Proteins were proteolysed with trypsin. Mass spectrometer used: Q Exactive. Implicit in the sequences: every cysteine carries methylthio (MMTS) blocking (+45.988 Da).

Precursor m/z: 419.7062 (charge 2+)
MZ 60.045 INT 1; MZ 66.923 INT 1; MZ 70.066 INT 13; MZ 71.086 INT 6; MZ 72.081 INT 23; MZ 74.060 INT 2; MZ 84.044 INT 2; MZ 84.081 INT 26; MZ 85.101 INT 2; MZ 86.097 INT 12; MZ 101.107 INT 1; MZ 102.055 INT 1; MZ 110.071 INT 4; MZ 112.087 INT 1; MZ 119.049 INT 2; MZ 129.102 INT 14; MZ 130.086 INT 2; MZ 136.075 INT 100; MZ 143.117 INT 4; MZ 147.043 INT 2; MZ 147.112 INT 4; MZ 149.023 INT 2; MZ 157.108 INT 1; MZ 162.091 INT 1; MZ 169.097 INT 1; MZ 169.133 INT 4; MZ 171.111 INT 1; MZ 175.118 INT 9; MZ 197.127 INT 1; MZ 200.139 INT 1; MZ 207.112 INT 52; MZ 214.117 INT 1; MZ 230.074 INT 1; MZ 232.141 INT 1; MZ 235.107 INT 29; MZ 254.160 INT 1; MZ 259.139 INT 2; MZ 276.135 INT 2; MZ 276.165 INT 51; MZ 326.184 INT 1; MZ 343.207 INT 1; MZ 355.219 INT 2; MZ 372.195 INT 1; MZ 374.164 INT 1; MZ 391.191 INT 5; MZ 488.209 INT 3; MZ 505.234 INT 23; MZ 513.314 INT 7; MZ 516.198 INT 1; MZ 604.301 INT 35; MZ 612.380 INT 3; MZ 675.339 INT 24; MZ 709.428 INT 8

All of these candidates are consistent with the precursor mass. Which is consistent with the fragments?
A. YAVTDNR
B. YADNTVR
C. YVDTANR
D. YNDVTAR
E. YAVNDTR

Answer E: YAVNDTR. Matching the b and y ions to the spectrum gives 5 for A, 4 for B, 2 for C, 2 for D and 7 for E.

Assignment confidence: 99%
Fragment assignments: 175.12: y1, 276.17: y2, 391.19: y3, 505.23: y4, 604.30: y5, 675.34: y6, 235.11: b2, 157.11: y1-H2O, 259.14: y2-NH3, 374.16: y3-NH3, 488.21: y4-NH3, 207.11: a2, 143.12: int(AV-CO), 171.11: int(AV), 214.12: int(VN), 230.07: int(ND), 72.08: Imm-V, 74.06: Imm-T, 112.09: Imm-R-NH3, 136.08: Imm-Y